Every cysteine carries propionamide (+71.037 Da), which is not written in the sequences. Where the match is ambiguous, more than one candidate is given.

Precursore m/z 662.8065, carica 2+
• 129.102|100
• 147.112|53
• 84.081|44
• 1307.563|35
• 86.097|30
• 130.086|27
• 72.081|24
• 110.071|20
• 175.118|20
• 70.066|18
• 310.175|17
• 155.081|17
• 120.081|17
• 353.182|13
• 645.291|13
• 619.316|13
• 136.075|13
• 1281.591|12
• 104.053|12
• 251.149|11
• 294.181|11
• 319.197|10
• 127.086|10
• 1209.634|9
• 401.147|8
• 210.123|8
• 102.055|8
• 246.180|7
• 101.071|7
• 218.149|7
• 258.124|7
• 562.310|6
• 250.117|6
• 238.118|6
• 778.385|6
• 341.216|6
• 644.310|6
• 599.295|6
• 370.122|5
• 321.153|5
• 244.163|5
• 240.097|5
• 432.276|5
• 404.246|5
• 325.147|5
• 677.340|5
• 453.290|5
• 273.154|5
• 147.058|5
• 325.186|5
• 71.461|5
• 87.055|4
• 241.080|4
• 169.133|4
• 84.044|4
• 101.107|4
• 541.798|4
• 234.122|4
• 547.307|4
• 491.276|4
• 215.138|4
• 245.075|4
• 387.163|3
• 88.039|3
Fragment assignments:
147.112 → y1 +K
246.180 → y2 +V
404.246 → y4 +SA
491.276 → y5 +S
562.310 → y6 +A
677.340 → y7 +D
778.385 → y8 +T
129.102 → y1-H2O
130.086 → y1-NH3
401.147 → b3-NH3
72.081 → imm(V)
84.044 → imm(E-H2O)
84.081 → imm(K-NH3)
88.039 → imm(D)
101.107 → imm(K)
102.055 → imm(E)
104.053 → imm(M)
Best match: (carb)-KMDETDASSAVK, 50%; alternatively K(carb)MDETDASSAVK, 10%; alternatively anything else, 40%
These differ only in where the modification sits.

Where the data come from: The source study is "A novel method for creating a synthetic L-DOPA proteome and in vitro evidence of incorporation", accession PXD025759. The material is from Homo sapiens. Experimental condition: strain: SH-SY5Y; material: cell lysate tryptic digest (pooled, untreated cells); treatment: none (unconverted control digest); dose: none. The proteins had been digested by trypsin. Source instrument: Q Exactive.